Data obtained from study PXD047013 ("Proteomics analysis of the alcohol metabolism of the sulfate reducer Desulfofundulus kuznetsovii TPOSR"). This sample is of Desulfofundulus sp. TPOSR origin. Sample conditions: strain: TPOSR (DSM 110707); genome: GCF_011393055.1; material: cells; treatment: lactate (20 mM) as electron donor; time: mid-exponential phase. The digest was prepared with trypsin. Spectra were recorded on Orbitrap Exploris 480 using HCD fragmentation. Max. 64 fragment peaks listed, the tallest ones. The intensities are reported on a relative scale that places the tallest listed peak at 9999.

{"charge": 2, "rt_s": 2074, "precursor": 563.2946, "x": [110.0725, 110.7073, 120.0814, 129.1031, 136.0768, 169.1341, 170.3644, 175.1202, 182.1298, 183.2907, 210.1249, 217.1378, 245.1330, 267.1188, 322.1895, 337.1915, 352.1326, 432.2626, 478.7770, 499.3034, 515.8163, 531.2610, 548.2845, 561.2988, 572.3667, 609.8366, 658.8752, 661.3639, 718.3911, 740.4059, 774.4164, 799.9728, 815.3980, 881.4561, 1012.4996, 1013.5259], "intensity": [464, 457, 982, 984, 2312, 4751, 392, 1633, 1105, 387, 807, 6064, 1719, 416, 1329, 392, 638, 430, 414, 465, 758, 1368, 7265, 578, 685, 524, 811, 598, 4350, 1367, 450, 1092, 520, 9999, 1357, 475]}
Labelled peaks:
ion	m/z
y1 +R	175.1202
y2 +F	322.1895
y4 +PE	548.2845
y5 +I	661.3639
y6 +G	718.3911
y7 +Y	881.4561
y8 +M	1012.4996
b2 +LM	245.1330
y4-NH3	531.2610
a2	217.1378
internal-MYG	352.1326
immonium F	120.0814
immonium Y	136.0768
Match: LMYGIPEFR
P(correct): 99%
Mods: none
Chemical formula: C53H80N12O13S
Mass error: +5.1 ppm
Share of listed intensity explained: 68%
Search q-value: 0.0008
Measured neutral mass: 1124.575 Da